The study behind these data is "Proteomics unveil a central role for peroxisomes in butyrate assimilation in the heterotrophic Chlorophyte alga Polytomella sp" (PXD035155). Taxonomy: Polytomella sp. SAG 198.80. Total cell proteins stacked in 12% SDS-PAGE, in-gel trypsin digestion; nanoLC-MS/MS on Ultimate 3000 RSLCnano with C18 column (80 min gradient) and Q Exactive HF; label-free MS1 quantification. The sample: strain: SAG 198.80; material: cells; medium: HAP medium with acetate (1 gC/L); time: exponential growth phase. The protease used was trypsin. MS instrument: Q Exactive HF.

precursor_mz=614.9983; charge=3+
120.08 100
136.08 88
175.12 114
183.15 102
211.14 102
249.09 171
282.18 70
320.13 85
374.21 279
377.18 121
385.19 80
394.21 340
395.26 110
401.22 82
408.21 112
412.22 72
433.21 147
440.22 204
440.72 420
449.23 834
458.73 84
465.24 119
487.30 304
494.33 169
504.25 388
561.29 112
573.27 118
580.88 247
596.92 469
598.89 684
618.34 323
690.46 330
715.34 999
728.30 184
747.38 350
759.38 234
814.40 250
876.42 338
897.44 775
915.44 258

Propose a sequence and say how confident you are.
IPALLVTMQEEMLGAAR [confident]

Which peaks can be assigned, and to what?
y7 747.38
y8 876.42
b7-18 690.46
y6 618.34
y5 487.30
y4 374.21
int. PALLV 494.33
y1 175.12
b4 395.26
b2 211.14
a2 183.15
b3 282.18

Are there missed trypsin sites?
No, none.

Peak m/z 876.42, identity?
The ion observed at m/z 876.42 is y8. It represents the last 8 residues (EEMLGAAR), charge 1+.

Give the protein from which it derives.
proline--tRNA ligase (PPAR00522_LOCUS13605, A0A7S0V630, Polytomella parva), residues 444 to 460.